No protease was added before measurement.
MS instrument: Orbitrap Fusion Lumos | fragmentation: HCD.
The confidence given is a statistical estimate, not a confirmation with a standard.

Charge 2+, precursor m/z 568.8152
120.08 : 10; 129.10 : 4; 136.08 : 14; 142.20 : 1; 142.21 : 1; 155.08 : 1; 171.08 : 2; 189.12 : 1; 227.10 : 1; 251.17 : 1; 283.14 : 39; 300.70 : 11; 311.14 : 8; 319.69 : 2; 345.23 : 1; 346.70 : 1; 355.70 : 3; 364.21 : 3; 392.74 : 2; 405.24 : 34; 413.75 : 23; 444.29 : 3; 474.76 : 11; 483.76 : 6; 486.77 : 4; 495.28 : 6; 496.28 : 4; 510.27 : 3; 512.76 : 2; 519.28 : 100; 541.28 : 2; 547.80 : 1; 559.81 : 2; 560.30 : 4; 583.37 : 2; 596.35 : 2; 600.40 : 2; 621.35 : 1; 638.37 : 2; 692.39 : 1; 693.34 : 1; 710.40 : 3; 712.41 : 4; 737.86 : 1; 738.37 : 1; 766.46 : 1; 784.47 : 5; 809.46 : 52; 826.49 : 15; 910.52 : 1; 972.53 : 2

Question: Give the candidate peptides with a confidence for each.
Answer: FYPERVRAV
Confidence: almost certain

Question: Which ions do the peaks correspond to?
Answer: 189.12 is y2; 345.23 is y3; 444.29 is y4; 600.40 is y5; 300.70 is y5++; 826.49 is y7; 413.75 is y7++; 495.28 is y8++; 311.14 is b2; 693.34 is b5; 474.76 is b7++; 510.27 is b8++; 583.37 is y5-NH3; 712.41 is y6-NH3; 809.46 is y7-NH3; 405.24 is y7-NH3++; 972.53 is y8-NH3; 486.77 is y8-NH3++; 283.14 is a2; 559.81 is p-H2O++; 560.30 is p-NH3++; 227.10 is PE internal; 638.37 is PERVR internal; 120.08 is imm F; 136.08 is imm Y

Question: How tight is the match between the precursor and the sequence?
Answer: The error is +1.8 ppm relative to the theoretical m/z of 568.8142.

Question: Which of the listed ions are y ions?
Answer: y2, y3, y4, y5, y7 and y8.